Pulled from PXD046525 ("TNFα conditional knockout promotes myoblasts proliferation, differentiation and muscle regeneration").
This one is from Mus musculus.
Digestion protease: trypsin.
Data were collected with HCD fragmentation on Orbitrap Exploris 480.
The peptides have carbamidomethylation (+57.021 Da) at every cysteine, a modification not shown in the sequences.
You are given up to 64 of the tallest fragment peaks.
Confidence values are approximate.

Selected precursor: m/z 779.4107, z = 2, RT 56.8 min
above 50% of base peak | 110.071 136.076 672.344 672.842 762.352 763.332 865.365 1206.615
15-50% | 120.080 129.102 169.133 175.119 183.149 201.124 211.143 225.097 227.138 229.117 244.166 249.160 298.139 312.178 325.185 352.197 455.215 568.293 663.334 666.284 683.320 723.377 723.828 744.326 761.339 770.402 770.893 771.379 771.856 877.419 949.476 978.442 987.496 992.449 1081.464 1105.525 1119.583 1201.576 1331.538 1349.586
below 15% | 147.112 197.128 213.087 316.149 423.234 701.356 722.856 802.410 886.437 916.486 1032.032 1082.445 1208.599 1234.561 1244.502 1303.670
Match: LTHSGIFTLYSYR (prob. 99%)
Mods: none | Calculated mass: 1556.7987 Da | Bond coverage: 8 of 12 | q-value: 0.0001 | Species: Mus musculus | Observed mass: 1556.807 Da | Order taken from the database: G5-I6, L9-Y12
Interpreted peaks:
imm. H: 110.071
imm. F: 120.080
imm. Y: 136.076
y1: 175.119
b2-H2O: 197.128
b3: 352.197
y11-H2O++: 663.334
y11++: 672.344
y11++ 13C: 672.842
y5: 701.356
y12++: 722.856
p-H2O++: 770.402
p-NH3++: 770.893
y6: 802.410
y7: 949.476
y9: 1119.583
y10: 1206.615